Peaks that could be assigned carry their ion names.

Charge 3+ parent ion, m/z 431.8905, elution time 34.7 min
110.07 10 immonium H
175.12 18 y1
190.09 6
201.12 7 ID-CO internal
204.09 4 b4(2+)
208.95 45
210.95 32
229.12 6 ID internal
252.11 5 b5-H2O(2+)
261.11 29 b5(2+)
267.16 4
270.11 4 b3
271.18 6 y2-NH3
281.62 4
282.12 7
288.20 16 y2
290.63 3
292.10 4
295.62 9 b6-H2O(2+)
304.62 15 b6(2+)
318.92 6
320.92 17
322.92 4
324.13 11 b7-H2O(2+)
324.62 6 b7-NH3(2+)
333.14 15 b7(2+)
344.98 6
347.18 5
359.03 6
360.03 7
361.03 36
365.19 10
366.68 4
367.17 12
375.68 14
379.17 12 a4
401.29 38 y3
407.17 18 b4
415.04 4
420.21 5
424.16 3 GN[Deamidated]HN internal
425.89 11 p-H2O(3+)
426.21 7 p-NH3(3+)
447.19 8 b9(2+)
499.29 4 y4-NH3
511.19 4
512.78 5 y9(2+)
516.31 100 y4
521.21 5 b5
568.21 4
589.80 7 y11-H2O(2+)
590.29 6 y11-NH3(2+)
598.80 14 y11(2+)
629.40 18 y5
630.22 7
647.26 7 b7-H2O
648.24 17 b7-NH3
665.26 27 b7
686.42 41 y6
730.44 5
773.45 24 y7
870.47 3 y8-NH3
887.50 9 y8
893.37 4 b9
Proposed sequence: PGN[Deamidated]HNSGIDLLR, near certain, 99%
PTMs: deamidation on N3; Precursor error: +1.8 ppm; Bonds covered: 10 of 11; Protein: Claudin domain-containing protein 1 (CLDND1, Q9NY35); Position in protein: 122-133; Order taken from the database: G2-N3

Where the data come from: In terms of species, the sample is from Homo sapiens. For these spectra the fragmentation method was HCD.